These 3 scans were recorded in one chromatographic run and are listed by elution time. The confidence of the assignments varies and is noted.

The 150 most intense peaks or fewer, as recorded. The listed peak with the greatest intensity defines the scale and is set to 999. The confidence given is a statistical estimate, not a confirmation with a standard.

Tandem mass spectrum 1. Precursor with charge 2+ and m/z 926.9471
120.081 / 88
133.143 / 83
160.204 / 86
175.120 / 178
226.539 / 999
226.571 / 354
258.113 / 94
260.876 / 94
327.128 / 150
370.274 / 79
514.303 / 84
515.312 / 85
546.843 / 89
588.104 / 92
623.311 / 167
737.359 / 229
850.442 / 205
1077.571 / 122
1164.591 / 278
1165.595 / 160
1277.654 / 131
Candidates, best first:
#1 DAASAC(+57.02)LSNLLNSPTYR, 90%
Matched peaks:
m/z 175.120: y1
m/z 623.311: y5
m/z 737.359: y6
m/z 850.442: y7
m/z 1077.571: y9
m/z 1164.591: y10
m/z 258.113: b3
m/z 327.128: b4-18
m/z 1165.595: y10 iso1

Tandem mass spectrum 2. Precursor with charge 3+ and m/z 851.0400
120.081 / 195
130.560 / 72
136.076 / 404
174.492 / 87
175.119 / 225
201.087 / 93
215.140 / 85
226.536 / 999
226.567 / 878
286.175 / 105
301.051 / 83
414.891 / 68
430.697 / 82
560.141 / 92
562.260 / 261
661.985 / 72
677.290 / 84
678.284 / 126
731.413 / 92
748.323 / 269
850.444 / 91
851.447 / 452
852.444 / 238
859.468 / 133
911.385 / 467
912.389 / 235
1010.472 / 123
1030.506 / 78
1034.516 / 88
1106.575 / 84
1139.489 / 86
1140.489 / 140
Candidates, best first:
#1 VAYDNGINMFDTAEVYADGNSER, 90%
Matched peaks:
m/z 175.119: y1
m/z 562.260: y5
m/z 677.290: y6
m/z 748.323: y7
m/z 911.385: y8
m/z 1139.489: y10
m/z 120.081: imm F
m/z 136.076: imm Y
m/z 912.389: y8 iso1

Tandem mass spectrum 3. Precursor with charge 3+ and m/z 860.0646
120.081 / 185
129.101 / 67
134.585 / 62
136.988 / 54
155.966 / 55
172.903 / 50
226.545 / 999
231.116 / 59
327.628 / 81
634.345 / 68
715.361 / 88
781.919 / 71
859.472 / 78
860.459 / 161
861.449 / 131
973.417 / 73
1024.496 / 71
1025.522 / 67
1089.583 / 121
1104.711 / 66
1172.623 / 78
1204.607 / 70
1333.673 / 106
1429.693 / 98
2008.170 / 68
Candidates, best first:
#1 QGDMGDTFFFVEDGEAVVTKTER, 60%
Matched peaks:
m/z 634.345: y5
m/z 1089.583: y10
m/z 1204.607: y11
m/z 1333.673: y12
m/z 120.081: imm F

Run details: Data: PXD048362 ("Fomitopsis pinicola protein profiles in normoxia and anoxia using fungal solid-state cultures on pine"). The sample is from Fomitopsis pinicola. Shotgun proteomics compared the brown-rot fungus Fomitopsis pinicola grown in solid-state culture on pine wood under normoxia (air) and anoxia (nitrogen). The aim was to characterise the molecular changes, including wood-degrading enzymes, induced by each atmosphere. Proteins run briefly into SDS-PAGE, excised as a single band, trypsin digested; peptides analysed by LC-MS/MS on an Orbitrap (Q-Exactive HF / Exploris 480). Digestion of the proteins employed trypsin. The data come from Orbitrap Exploris 480.